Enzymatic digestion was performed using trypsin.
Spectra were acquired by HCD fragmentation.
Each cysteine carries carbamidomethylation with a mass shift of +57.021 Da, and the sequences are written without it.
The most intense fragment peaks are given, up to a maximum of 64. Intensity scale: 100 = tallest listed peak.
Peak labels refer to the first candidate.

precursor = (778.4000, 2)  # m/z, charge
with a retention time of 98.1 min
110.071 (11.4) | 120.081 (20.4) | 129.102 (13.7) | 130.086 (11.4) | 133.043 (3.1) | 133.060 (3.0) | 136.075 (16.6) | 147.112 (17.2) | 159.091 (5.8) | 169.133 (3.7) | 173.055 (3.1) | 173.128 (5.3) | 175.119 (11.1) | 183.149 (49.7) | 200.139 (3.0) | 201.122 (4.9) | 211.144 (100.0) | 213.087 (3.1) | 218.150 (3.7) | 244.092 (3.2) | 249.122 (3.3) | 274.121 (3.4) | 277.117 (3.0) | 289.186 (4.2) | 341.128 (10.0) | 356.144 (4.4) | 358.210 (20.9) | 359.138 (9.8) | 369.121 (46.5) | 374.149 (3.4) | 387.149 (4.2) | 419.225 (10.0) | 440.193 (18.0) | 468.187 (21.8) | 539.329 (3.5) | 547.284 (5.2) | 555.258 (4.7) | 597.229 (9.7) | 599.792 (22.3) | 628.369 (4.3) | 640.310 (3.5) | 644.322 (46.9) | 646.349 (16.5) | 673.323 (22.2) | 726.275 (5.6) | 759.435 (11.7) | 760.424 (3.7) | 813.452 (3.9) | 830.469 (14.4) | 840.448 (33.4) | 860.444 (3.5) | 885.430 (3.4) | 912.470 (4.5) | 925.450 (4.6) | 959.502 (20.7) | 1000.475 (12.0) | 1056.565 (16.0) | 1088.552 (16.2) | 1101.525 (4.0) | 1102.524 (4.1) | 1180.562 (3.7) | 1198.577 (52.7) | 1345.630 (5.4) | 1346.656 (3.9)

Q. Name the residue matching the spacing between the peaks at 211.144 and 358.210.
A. The interval measures 147.066 and matches phenylalanine (F), residue mass 147.068.

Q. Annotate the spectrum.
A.
211.144  b2
1198.577  y11
183.149  a2
644.322  y6
840.448  y8
599.792  y11²⁺
673.323  y12²⁺
358.210  b3
120.081  Imm-F
147.112  y1
129.102  y1-H2O
1000.475  y9
130.086  y1-NH3
341.128  int PTC-H2O
359.138  int PTC
1345.630  y12
201.122  y2-NH3
555.258  int PTCPV
912.470  b8
356.144  int PEE
289.186  y3
1102.524  y10 M+1
1101.525  y10
1180.562  y11-H2O
218.150  y2
133.043  Imm-C(cam)
200.139  y2-H2O

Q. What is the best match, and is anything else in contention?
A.
* PLFPTCPVPEEAAK, 90%

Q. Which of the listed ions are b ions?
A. b2, b3 and b8.

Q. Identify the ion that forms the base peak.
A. Peak at m/z 211.144, assigned b2: the first 2 residues (PL), charge 1+.